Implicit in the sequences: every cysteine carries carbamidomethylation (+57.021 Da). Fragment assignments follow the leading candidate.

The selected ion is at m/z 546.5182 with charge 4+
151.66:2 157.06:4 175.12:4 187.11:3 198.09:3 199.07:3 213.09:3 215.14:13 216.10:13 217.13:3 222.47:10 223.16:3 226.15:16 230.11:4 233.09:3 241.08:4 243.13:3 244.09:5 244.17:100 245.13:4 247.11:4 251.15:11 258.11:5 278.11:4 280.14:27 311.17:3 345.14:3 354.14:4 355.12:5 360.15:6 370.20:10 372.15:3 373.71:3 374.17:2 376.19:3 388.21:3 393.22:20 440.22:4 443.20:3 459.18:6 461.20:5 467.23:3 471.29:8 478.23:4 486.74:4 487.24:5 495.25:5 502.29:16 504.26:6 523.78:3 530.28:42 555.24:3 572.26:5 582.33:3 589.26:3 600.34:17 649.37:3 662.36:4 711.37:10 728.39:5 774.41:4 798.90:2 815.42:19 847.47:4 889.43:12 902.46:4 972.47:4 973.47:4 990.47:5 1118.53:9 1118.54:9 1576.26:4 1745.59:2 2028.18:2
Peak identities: 244.17 (y2 +PK) | 471.29 (y4 +NI) | 600.34 (y5 +E) | 728.39 (y6 +Q) | 815.42 (y7 +S) | 902.46 (y8 +S) | 280.14 (b3 +AAH) | 393.22 (b4 +I) | 530.28 (b5 +H) | 774.41 (b7 +PF) | 889.43 (b8 +D) | 990.47 (b9 +T) | 1118.54 (b10 +Q) | 226.15 (y2-H2O) | 582.33 (y5-H2O) | 711.37 (y6-NH3) | 972.47 (b9-H2O) | 486.74 (b9-H2O^2) | 502.29 (a5) | 198.09 (internal SQ-H2O) | 216.10 (internal SQ) | 217.13 (internal PF-CO) | 223.16 (internal HI-CO) | 230.11 (internal TQ) | 244.09 (internal EN) | 245.13 (internal PF) | 251.15 (internal HI) | 258.11 (internal QE) | 345.14 (internal DTQ) | 354.14 (internal QEN-H2O) | 360.15 (internal PFD) | 372.15 (internal QEN) | 388.21 (internal HIH) | 459.18 (internal SQEN) | 461.20 (internal PFDT) | 973.47 (b9-H2O 13C)
Proposed peptides:
1) AAHIHPFDTQYSSQENIPK [near certain]
Molecular formula: C97H143N27O31
Mass error: -0.3 ppm
Share of listed intensity explained: 71%
Backbone bonds with an ion: 13 of 18
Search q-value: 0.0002
Residues whose order the peaks leave open: A1-H3, P6-F7, N16-I17, P18-K19

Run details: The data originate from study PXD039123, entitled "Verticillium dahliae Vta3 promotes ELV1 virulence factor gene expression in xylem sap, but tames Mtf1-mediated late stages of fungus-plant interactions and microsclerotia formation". The sample was obtained from Verticillium dahliae JR2. Mycelium grown 5 days in potato dextrose medium; protein extraction, GFP-Trap agarose pull-down, chloroform-methanol extraction, trypsin digest with RapiGest, StageTip cleanup; nanoLC-MS/MS on Q Exactive HF (HCD), MaxQuant/Perseus label-free analysis. Conditions of this sample: strain: JR2; material: mycelium; medium: potato dextrose medium; time: 5 days growth; extract: GFP-Trap pull-down eluate. Proteolysis: trypsin. Instrument of acquisition: Q Exactive HF. Processing: isotope clusters collapsed and converted to charge 1; other peaks left as measured.